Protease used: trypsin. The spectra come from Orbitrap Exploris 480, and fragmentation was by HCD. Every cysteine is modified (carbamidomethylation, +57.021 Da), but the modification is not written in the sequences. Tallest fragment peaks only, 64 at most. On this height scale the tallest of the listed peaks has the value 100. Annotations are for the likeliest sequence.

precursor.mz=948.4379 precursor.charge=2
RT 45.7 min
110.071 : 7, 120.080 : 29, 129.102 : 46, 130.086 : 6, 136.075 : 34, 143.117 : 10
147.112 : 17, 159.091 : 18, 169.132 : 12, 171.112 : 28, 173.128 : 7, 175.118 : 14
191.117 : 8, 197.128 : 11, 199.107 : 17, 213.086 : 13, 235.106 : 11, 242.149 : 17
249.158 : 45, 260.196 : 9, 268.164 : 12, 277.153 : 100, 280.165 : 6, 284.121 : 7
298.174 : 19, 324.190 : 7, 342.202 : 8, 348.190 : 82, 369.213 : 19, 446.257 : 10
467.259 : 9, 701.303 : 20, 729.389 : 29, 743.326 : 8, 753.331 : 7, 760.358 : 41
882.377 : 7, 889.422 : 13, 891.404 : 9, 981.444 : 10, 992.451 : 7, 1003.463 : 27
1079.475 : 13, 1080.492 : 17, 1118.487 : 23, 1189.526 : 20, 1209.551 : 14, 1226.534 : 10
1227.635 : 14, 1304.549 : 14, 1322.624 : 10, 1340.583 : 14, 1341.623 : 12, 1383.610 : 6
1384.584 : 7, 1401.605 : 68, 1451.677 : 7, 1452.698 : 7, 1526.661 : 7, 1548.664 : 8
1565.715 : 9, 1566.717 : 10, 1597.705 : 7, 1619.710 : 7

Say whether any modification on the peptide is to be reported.
Yes. The peptide carries the following: deamidation on N8.

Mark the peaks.
y1 +K: 147.112
y2 +L: 260.196
y4 +GE: 446.257
y6 +PW: 729.389
y7 +C: 889.422
y8 +N: 1003.463
y9 +N(+0.98): 1118.487
y10 +A: 1189.526
y11 +D: 1304.549
y12 +P: 1401.605
y12(2+): 701.303
y13 +F: 1548.664
y14 +A: 1619.710
b2 +IY: 277.153
b3 +A: 348.190
y1-18: 129.102
y1-17: 130.086
y12-17: 1384.584
b7-18: 760.358
a2: 249.158
PD internal: 213.086
YA internal: 235.106
PDA internal: 284.121
imm. F: 120.080
imm. Y: 136.075
imm. W: 159.091

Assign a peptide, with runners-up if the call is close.
IYAFPDAN(+0.98)NCPWGELK
Probability correct: 95%

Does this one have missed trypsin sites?
Zero missed sites.

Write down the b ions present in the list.
b2 and b3.

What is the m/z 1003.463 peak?
mz=1003.463; ion=y8; description=the last 8 residues (NCPWGELK), charge 1+